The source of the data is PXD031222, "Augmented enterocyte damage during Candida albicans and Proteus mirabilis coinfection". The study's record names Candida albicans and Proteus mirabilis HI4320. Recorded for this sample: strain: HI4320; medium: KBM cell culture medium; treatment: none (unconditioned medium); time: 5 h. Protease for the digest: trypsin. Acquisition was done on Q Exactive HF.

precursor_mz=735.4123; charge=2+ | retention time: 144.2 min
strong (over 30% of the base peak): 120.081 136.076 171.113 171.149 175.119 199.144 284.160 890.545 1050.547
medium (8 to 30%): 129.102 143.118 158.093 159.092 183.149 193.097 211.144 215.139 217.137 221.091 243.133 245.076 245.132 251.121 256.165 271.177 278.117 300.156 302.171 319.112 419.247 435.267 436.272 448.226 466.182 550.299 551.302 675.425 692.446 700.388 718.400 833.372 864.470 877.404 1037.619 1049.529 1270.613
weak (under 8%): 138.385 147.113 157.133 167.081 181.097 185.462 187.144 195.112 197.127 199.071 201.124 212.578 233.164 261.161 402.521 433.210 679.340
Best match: STIMFPTPPPIIR
Conf.: 90%
Precursor mass error: -0.8 ppm; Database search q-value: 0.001; Organism: Proteus mirabilis; Neutral mass: 1468.810 Da; Order not shown by the fragments: S1-I3, P6-T7, P8-I12
Ions assigned: 120.081 -> imm. F, 158.093 -> y1-NH3, 175.119 -> y1, 271.177 -> y2-NH3, 284.160 -> b3-H2O, 302.171 -> b3, 433.210 -> b4, 675.425 -> y6-NH3, 692.446 -> y6, 890.545 -> y8, 1037.619 -> y9